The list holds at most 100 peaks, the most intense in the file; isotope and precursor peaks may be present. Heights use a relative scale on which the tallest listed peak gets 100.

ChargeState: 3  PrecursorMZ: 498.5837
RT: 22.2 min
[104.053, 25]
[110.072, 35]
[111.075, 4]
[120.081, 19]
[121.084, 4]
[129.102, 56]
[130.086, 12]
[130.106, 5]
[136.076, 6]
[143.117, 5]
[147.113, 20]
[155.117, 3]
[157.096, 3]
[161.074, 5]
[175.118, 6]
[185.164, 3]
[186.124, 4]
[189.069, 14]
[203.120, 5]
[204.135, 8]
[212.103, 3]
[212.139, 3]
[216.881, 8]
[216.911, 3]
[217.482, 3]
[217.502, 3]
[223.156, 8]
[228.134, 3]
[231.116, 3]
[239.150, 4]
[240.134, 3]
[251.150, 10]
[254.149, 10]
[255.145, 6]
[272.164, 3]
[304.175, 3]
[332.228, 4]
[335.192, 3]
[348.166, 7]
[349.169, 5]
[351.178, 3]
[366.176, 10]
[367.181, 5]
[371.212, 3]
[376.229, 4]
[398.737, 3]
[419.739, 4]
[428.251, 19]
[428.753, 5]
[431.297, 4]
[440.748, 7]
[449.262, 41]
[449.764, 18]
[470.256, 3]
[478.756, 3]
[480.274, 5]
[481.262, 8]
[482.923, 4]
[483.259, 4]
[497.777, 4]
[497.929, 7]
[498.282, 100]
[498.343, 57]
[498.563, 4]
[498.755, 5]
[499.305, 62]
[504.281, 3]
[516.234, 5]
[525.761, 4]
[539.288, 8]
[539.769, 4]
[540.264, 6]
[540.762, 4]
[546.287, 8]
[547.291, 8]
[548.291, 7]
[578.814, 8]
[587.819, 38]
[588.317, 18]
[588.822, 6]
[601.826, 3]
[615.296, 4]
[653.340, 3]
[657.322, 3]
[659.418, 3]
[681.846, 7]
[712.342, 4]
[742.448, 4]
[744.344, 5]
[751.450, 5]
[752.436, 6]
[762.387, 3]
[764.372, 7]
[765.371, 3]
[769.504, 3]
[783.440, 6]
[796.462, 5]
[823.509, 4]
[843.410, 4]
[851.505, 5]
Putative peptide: MGMPSGHHVEVKGK (99%)
Elemental formula: C63H104N20O18S2 | Theoretical neutral mass: 1492.7279 Da | Bonds covered: 9 of 13 | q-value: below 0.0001 | Source protein: Zinc finger CCCH-type antiviral protein 1 (Zc3hav1, Q3UPF5) | Residues: 369-382 | Organism: Mus musculus | Stretches of unproven order: S5-H7, H8-E10
Fragment annotation: 147.113 = y_1, 204.135 = y_2, 332.228 = y_3, 431.297 = y_4, 796.462 = y_7, 398.737 = y_7^2+, 539.288 = y_10^2+, 587.819 = y_11^2+, 653.340 = y_12^2+, 681.846 = y_13^2+, 189.069 = b_2, 129.102 = y_1-H2O, 130.086 = y_1-NH3, 186.124 = y_2-H2O, 272.164 = y_5-NH3^2+, 578.814 = y_11-H2O^2+, 161.074 = a_2, 348.166 = int HVE-H2O, 366.176 = int HVE, 516.234 = int PSGHH, 615.296 = int PSGHHV, 104.053 = Imm-M, 110.072 = Imm-H, 111.075 = Imm-H isotope, 130.106 = y_1-H2O isotope, 367.181 = int HVE isotope, 588.317 = y_11^2+ isotope, 588.822 = y_11^2+ 2nd isotope

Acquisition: Sample source (organism): Mus musculus. Sample details: strain: NRAS-mutated mouse melanoma cells; material: cultured melanoma cells; medium: HAM F-12 with 10% fetal bovine serum; extract: anti-ARAF immunoprecipitation, on-bead tryptic digest. The protease used was trypsin. For these measurements the instrument was Q Exactive HF-X and fragmentation was done by HCD.